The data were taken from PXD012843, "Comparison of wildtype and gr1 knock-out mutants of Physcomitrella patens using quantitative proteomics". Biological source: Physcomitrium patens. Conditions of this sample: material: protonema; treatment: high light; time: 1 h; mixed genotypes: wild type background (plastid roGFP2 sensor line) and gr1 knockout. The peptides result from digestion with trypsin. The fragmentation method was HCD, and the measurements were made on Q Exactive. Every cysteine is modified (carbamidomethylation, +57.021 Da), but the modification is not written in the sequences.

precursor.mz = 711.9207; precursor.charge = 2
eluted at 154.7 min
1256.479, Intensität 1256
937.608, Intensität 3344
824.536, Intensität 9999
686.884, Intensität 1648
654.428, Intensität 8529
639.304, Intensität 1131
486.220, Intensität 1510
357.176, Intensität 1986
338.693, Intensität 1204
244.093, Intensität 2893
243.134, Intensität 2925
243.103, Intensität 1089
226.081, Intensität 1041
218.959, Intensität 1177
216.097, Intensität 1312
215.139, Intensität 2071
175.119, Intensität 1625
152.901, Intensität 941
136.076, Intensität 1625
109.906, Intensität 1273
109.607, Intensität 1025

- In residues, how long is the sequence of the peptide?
  Its length is 13 residues.

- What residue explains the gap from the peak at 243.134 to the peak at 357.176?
  The interval measures 114.042 and matches asparagine (N), residue mass 114.043.

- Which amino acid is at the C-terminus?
  Residue: arginine (R).

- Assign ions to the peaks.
  175.119,y1 +R
654.428,y6
824.536,y8 +GI
937.608,y9 +L
243.134,b2 +LE
357.176,b3 +N
486.220,b4 +E
639.304,b6-NH3
215.139,a2
216.097,EN-CO internal
226.081,EN-H2O internal
244.093,EN internal

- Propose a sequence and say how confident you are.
  LENELGIPIVVAR - 99%

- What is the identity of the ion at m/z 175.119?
  At m/z 175.119: y1, corresponding to the last residue (R), charge 1+.